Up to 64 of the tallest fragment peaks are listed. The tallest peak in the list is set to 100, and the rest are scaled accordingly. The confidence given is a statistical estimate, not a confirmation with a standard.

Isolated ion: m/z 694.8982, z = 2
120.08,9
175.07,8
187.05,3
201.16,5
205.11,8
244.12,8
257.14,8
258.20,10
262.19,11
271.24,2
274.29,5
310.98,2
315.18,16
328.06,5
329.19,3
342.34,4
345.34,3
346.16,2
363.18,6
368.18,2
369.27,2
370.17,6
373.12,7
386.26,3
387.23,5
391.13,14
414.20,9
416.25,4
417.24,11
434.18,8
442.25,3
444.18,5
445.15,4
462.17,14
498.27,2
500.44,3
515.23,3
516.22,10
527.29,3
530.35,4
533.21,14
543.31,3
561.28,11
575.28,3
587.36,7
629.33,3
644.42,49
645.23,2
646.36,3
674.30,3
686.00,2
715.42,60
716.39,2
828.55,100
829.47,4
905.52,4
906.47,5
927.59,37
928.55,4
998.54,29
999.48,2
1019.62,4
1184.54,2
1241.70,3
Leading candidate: FGGEAVLAGSIIVR (99%)
Bonds covered: 13 of 13; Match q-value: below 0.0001; Order taken from the database: none
Assigned peaks:
120.08,9 "?"
175.07,8 "y1+"
187.05,3 "b2-H2O+"
201.16,5 "?"
205.11,8 "b2+"
244.12,8 "b3-H2O+"
257.14,8 "y2-NH3+"
258.20,10 "?"
262.19,11 "b3+"
271.24,2 "?"
274.29,5 "y2+"
310.98,2 "?"
315.18,16 "?"
328.06,5 "?"
329.19,3 "?"
342.34,4 "?"
345.34,3 "?"
346.16,2 "?"
363.18,6 "a4+"
368.18,2 "?"
369.27,2 "?"
370.17,6 "y3-NH3+"
373.12,7 "b4-H2O+"
386.26,3 "?"
387.23,5 "y3+"
391.13,14 "b4+"
414.20,9 "?"
416.25,4 "?"
417.24,11 "?"
434.18,8 "a5+"
442.25,3 "?"
444.18,5 "b5-H2O+"
445.15,4 "?"
462.17,14 "b5+"
498.27,2 "?"
500.44,3 "y4+"
515.23,3 "?"
516.22,10 "?"
527.29,3 "?"
530.35,4 "?"
533.21,14 "a6+"
543.31,3 "b6-H2O+"
561.28,11 "b6+"
575.28,3 "?"
587.36,7 "y5+"
629.33,3 "?"
644.42,49 "y6+"
645.23,2 "y6+ M+1"
646.36,3 "a7+"
674.30,3 "b7+"
686.00,2 "?"
715.42,60 "y7+"
716.39,2 "y7+ M+1"
828.55,100 "y8+"
829.47,4 "y8+ M+1"
905.52,4 "?"
906.47,5 "?"
927.59,37 "y9+"
928.55,4 "y9+ M+1"
998.54,29 "y10+"
999.48,2 "y10+ M+1"
1019.62,4 "?"
1184.54,2 "?"
1241.70,3 "y13+"

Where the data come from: Sample conditions: organism: Salmonella enterica serovar Typhimurium; material: cells; medium: M9CA medium with glucose. Proteolysis: trypsin. Analysis was carried out on Orbitrap Fusion Lumos. Fragment m/z values are accurate only to about 0.5.